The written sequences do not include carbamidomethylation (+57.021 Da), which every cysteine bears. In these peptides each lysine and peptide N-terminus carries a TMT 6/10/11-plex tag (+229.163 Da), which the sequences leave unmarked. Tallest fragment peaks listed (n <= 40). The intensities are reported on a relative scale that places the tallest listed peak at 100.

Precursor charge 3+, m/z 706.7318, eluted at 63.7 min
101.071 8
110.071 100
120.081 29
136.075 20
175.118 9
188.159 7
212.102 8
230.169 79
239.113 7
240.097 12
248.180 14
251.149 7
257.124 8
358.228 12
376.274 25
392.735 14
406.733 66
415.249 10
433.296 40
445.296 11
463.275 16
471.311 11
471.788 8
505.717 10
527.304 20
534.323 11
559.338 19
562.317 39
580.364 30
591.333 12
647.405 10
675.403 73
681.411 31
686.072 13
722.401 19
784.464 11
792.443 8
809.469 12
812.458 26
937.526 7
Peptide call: QGFLHLQQQQTFGK, high, 99%
Mods: only the fixed ones; Chemical formula: C91[13C]8H154N24[15N]2O25; Theoretical neutral mass: 2117.1788 Da; Mass error: -2.4 ppm; Share of listed intensity explained: 81%; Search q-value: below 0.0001; Protein match: Docking protein 2 (Dok2, O70469); Protein positions: 11-24; Measured neutral mass: 2117.174 Da; Stretches of unproven order: none
Ions assigned:
ion	m/z
imm. H	110.071
tag ion	230.169
b4	675.403
b5 2+	406.733
y2	433.296
b3	562.317
y4	681.411
y3	580.364
imm. F	120.081
b5	812.458
y1	376.274
b7 2+	527.304
y10 2+	722.401
b6 2+	463.275
b1	358.228
b8 2+	591.333
y5	809.469
a5	784.464
a3	534.323
a4	647.405
b2	415.249
QQ internal	257.124
y5-NH3	792.443
imm. Q	101.071
LH internal	251.149
y6	937.526

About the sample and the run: Sampled organism(s): Mus musculus. Conditions of this sample: material: CD4+ T cell blasts; extract: streptavidin affinity purification; mixed: p110δ-AviTag vs control pull-down, unstimulated vs TCR-stimulated. Enzyme used for proteolysis: trypsin. MS/MS on Q Exactive Plus, fragmentation by HCD.